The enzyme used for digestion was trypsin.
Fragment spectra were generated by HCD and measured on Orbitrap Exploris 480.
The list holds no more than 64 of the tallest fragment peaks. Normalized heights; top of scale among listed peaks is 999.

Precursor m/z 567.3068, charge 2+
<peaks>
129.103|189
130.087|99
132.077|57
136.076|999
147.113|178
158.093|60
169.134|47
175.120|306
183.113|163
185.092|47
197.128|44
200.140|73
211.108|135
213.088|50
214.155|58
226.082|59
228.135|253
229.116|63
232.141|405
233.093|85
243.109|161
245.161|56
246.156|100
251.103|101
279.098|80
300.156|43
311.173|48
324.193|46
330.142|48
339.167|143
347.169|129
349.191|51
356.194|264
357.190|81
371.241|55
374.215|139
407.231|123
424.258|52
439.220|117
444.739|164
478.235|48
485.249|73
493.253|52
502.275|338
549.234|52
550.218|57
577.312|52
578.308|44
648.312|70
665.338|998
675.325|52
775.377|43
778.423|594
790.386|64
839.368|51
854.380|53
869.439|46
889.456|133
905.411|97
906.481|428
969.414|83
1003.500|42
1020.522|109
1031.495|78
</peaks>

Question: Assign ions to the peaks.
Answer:
175.120,y1
246.156,y2
374.215,y3
502.275,y4
665.338,y5
778.423,y6
906.481,y7
1020.522,y8
228.135,b2
356.194,b3
158.093,y1-NH3
357.190,y3-NH3
485.249,y4-NH3
648.312,y5-NH3
889.456,y7-NH3
1003.500,y8-NH3
211.108,b2-NH3
339.167,b3-NH3
200.140,a2
243.109,int. NQ
136.076,Y immonium

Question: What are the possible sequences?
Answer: LNQLYQQAR
Certainty: firm

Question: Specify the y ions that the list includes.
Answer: y1, y2, y3, y4, y5, y6, y7 and y8.

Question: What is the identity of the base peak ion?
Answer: m/z 136.076 represents Y immonium, namely the immonium ion of tyrosine.

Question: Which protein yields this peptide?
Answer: PH domain-containing protein (A0A8R2M704), residues 323 to 331; number of other genes with the same peptide: 2.

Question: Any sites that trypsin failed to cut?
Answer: No missed cleavages.